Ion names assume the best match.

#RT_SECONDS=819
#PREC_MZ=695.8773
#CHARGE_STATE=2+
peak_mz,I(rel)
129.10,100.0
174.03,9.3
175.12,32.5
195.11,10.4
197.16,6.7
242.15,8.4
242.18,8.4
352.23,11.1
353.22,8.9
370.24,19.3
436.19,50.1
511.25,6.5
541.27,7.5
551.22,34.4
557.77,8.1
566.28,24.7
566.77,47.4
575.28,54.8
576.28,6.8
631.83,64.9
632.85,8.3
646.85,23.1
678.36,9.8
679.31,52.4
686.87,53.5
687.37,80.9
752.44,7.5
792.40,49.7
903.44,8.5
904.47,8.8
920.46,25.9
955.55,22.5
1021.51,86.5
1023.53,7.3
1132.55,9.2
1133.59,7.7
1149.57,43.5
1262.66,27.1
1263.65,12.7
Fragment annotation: y1 +R 175.12; y3 +C(cam)T 436.19; y4 +D 551.22; y5 +K 679.31; y6 +I 792.40; y7 +Q 920.46; y8 +T 1021.51; y8++ 511.25; y9 +Q 1149.57; y9++ 575.28; y10 +L 1262.66; y10++ 631.83; b2 +KL 242.18; b3 +Q 370.24; b8 955.55; y7-NH3 903.44; y9-NH3 1132.55; y9-H2O++ 566.28; y9-NH3++ 566.77; b3-H2O 352.23; b3-NH3 353.22; prec-H2O++ 686.87; prec-NH3++ 687.37; LQ internal 242.15
Leading candidate: KLQTQIKDC(cam)TR
Posterior probability: 0.99
Modified residues: carbamidomethylation on C9
Elemental formula: C57H103N19O19S
Theoretical neutral mass: 1389.7398 Da
Precursor mass error: +0.2 ppm
Explained intensity: 78%
Bonds covered: 9 of 10
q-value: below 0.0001

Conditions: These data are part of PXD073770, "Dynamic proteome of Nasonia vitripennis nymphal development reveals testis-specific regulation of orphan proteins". The sample was sourced from Nasonia vitripennis. The proteins were cleaved with trypsin. Acquisition was done on Q Exactive HF.